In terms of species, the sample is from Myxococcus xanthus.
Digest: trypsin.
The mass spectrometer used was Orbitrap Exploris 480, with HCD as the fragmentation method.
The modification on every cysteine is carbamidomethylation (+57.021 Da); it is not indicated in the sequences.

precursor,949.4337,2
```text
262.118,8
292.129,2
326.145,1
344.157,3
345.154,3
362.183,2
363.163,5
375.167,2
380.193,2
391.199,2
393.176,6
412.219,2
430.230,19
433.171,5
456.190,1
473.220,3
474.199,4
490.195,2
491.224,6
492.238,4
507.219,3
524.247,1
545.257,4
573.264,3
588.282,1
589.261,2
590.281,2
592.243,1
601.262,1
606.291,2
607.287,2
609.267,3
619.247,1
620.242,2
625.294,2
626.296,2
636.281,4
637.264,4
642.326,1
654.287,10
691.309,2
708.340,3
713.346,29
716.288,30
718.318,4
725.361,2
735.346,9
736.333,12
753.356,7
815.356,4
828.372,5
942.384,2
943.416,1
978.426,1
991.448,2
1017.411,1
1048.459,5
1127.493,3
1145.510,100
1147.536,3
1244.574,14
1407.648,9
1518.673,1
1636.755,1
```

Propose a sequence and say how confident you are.
FNTQYVPGYDPADPEGK (99%)

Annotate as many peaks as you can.
262.12 = b2, 292.13 = int QY, 326.15 = int NTQ-H2O, 344.16 = int NTQ, 345.15 = b3-H2O, 363.16 = b3, 375.17 = int TQY-H2O, 391.20 = int QYV, 393.18 = int TQY, 412.22 = y4-H2O, 430.23 = y4, 433.17 = int PGYD, 474.20 = b4-NH3, 491.22 = b4, 507.22 = int NTQY, 545.26 = y5, 573.26 = y11++, 601.26 = int PGYDPA, 626.30 = a5, 636.28 = b5-H2O, 637.26 = b5-NH3, 654.29 = b5, 713.35 = y7, 725.36 = a6, 735.35 = b6-H2O, 736.33 = b6-NH3, 753.36 = b6, 828.37 = y8, 1048.46 = y10, 1127.49 = y11-H2O, 1145.51 = y11, 1244.57 = y12, 1407.65 = y13, 1518.67 = y14-NH3, 1636.76 = y15

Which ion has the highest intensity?
The identity of the m/z 1145.510 peak is y11: the last 11 residues (PGYDPADPEGK), charge 1+.

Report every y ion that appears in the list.
y4, y5, y7, y8, y10, y11, y12, y13 and y15.